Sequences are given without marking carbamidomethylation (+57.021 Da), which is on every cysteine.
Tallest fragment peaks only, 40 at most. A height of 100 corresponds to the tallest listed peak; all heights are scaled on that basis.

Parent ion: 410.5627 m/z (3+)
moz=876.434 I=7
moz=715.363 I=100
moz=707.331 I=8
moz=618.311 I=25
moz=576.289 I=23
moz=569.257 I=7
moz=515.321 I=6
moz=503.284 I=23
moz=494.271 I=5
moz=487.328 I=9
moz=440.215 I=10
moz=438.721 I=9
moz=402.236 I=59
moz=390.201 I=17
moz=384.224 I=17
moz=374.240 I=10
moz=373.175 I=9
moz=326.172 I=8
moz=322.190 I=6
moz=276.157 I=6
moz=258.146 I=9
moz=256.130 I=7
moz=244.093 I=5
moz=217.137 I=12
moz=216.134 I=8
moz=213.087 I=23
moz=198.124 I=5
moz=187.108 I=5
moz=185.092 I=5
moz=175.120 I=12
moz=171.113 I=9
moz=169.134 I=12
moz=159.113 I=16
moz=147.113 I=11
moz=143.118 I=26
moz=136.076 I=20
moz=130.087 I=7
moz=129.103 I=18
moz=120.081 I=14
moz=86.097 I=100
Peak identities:
m/z 715.36: y6
m/z 86.10: imm(L/I)
m/z 402.24: b4
m/z 618.31: y5
m/z 213.09: int. PD
m/z 503.28: y4
m/z 129.10: y1-H2O
m/z 384.22: b4-H2O
m/z 390.20: y3
m/z 159.11: int. SV-CO
m/z 147.11: y1
m/z 374.24: a4
m/z 440.22: int. PDLN
m/z 258.15: y2-H2O
m/z 373.18: y3-NH3
m/z 487.33: a5
m/z 326.17: int. IPD
m/z 216.13: b2
m/z 569.26: int. PDLNE
m/z 130.09: y1-NH3
m/z 515.32: b5
m/z 276.16: y2
m/z 185.09: int. PD-CO
m/z 244.09: int. NE
m/z 198.12: b2-H2O
m/z 187.11: int. SV
Candidates, best first:
1) KSSVIPDLNEK (0.99)
Modifications: none
Calculated monoisotopic mass: 1228.6663 Da
Error: -0.0 ppm
Share of listed intensity explained: 75%
From protein: Biotin carboxylase (SMACR_09567, A0A8S8ZG96)
Location: 1213-1223
Species: Sordaria macrospora
Precursor neutral mass: 1228.666 Da

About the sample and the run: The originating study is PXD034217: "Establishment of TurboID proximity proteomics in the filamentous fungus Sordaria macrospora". This one is from Sordaria macrospora. The sample: material: mycelium; medium: Sordaria Westergaard's medium with 50 nM biotin and 40 mg/L arginine; time: 4 days growth; treatment: biotin boost 10 µM, 30 min; extract: biotin affinity purification (Strep-Tactin). Digestion enzyme: trypsin. For these measurements the instrument was Q Exactive HF. Fragments with a clear isotope pattern were recalculated as singly charged ions.